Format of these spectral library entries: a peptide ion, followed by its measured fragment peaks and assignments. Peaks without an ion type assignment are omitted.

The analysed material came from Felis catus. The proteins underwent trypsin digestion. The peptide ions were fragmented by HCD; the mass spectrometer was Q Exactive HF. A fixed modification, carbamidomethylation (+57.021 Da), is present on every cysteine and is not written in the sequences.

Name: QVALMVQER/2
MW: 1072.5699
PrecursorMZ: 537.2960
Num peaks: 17
84.05 238 imm(E-H2O)
86.10 999 imm(L/I)
101.07 143 a1
102.06 200 imm(E)
104.05 111 imm(M)
171.11 100 internal VA
175.12 768 y1
200.14 487 a2
210.12 183 b2-H2O
228.13 168 b2
281.16 126 b3-H2O
316.17 94 internal ALM
432.22 117 y3
531.29 329 y4
662.33 455 y5
775.41 262 y6
846.45 673 y7
Confidence in the match: secure, 99%

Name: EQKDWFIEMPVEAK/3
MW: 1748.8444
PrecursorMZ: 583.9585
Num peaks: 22
129.10 779 y1-H2O
130.09 194 y1-NH3
147.11 281 y1
159.09 492 imm(W)
169.13 464 internal PV-CO
197.13 488 internal PV
215.14 307 internal IE-CO
218.15 378 y2
243.13 316 internal IE
272.16 160 y5(2+)
302.11 142 internal DW
326.17 593 internal PVE
329.18 435 y3-H2O
347.19 289 y3
397.21 291 internal PVEA
446.26 110 y4
483.22 331 b4-H2O
543.31 999 y5
669.30 138 b5-H2O
674.35 316 y6
803.40 274 y7
816.37 203 b6-H2O
Confidence in the match: secure, 99%